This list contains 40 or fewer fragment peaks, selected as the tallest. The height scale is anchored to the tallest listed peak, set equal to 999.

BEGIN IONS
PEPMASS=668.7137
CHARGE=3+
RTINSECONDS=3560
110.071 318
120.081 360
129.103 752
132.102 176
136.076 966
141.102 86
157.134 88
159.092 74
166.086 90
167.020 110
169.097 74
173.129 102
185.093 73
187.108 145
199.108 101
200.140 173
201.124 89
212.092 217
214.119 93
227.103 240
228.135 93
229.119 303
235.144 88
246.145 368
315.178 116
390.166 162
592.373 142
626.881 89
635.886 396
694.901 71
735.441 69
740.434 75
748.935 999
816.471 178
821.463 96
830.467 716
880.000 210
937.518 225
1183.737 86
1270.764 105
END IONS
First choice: SARPKLKAFLASPEYVNL
Assignment confidence: 90%
Also possible: none close
Chemical formula: C93H150N24O25
Calculated mass: 2003.1204 Da
Intensity explained: 68%
Bond coverage: 7 of 17
From protein: Glutathione S-transferase P (GSTP1, P09211)
Protein positions: 185-202
Organism: Homo sapiens
Measured neutral mass: 2003.119 Da
Annotated peaks:
immonium F	120.081
y1	132.102
immonium Y	136.076
internal SP	185.093
internal PE-28	199.108
internal KA	200.140
internal VN	214.119
internal PE	227.103
y2-18	228.135
y2-17	229.119
y2	246.145
b3	315.178
internal PEY	390.166
b11^2	592.373
b12-18^2	626.881
b12^2	635.886
b14^2	748.935
b15-18^2	821.463
b15^2	830.467
b16^2	880.000
b11	1183.737
b12	1270.764

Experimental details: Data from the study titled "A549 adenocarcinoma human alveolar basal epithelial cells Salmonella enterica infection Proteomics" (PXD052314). The study covers Escherichia coli and Homo sapiens. Sample details: strain: A549; material: cells. No digest: the peptides were measured without adding a protease. The fragmentation method was HCD, and the measurements were made on Orbitrap Exploris 480.